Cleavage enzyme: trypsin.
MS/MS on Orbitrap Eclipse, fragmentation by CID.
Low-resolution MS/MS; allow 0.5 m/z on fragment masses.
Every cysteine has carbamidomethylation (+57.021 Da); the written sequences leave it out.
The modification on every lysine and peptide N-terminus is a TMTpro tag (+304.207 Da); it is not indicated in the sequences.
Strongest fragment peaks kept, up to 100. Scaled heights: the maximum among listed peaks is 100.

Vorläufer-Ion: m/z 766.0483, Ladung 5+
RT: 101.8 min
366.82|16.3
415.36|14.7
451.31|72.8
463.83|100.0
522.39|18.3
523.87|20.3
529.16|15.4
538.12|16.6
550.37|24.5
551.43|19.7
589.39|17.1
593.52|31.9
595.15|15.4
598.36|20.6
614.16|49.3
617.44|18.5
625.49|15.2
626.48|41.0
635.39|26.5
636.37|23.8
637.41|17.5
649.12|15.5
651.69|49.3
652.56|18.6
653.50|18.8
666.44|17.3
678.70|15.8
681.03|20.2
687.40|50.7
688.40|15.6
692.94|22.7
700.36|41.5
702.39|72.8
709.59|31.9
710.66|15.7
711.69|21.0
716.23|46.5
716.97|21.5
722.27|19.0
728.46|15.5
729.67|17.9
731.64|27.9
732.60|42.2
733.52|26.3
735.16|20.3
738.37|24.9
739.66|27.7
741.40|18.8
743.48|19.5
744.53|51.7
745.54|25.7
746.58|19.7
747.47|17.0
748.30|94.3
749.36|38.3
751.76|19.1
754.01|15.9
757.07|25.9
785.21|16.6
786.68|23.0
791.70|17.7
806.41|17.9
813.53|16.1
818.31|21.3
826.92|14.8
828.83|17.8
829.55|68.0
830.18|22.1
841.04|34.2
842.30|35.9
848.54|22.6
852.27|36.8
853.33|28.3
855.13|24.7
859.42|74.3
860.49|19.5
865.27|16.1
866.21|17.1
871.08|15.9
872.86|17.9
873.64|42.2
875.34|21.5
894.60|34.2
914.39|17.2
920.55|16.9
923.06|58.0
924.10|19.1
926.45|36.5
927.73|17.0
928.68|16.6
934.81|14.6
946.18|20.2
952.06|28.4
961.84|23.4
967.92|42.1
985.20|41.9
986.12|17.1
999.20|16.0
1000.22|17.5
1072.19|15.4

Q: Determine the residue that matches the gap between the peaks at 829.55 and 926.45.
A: Between the peaks lies a gap of 96.90, matching proline (P), for which the residue mass is 97.05.

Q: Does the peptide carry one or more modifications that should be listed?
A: Negative.

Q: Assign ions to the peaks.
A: y1 = 451.31; y3 = 635.39; y4 = 732.60; y5 = 829.55; y6 = 926.45; y9 2+ = 626.48; b19 2+ = 1072.19; b17-H2O 2+ = 985.20; a3 = 589.39; b3 or y3-H2O = 617.44; y4 M+1 = 733.52

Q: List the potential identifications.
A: LQAAATLTEVANGIESLGVKPDLPPPPSK
Reliability: very strong
Other contenders: none

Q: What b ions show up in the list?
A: b19.